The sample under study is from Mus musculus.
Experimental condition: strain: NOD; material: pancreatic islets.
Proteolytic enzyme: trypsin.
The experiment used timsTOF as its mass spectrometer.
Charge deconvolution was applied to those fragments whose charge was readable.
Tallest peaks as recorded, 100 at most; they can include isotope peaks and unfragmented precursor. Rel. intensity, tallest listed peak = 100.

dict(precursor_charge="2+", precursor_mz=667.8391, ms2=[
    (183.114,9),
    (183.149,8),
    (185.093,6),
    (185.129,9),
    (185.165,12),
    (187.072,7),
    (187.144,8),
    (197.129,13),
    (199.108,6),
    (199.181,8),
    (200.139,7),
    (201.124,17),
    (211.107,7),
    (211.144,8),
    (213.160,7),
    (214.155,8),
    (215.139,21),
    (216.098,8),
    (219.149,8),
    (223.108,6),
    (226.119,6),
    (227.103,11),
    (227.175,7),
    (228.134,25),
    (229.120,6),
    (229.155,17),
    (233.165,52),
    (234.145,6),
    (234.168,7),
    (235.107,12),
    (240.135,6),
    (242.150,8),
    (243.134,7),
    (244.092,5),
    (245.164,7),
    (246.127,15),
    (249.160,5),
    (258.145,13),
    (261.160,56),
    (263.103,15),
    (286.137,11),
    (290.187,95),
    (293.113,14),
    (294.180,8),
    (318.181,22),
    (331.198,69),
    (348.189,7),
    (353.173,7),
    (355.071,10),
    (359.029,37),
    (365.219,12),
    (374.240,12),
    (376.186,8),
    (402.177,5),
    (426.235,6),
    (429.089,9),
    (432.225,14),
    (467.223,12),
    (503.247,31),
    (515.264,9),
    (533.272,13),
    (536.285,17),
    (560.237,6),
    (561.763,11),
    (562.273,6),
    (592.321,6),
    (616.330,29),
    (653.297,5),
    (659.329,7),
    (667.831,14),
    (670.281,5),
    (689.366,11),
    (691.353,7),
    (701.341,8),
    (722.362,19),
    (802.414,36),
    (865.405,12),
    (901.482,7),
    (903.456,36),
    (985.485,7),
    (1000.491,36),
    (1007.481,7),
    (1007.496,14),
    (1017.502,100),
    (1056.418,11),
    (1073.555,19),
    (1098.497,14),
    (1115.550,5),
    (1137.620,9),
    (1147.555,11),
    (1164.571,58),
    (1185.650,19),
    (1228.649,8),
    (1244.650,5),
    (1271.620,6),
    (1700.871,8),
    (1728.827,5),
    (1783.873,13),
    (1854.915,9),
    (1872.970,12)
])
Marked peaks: y2 (234.145); y3 (331.198); y5 (503.247); y6 (616.330); y7 (802.414); y8 (903.456); y9 (1017.502); y10 (1164.571); b2 (318.181); b3 (432.225); b4 (533.272); b4-H2O (515.264); b5-H2O (701.341); a2 (290.187); parent-NH3++ (659.329); int(NTW) (402.177)
Shortlist:
1) (+57.02)-IFNTWLGDPSK (confidence 0.90)
Mods: carbamidomethylation on the N-terminus
Mass error: -2.2 ppm
Matched intensity: 36%
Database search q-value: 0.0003
Measured neutral mass: 1333.664 Da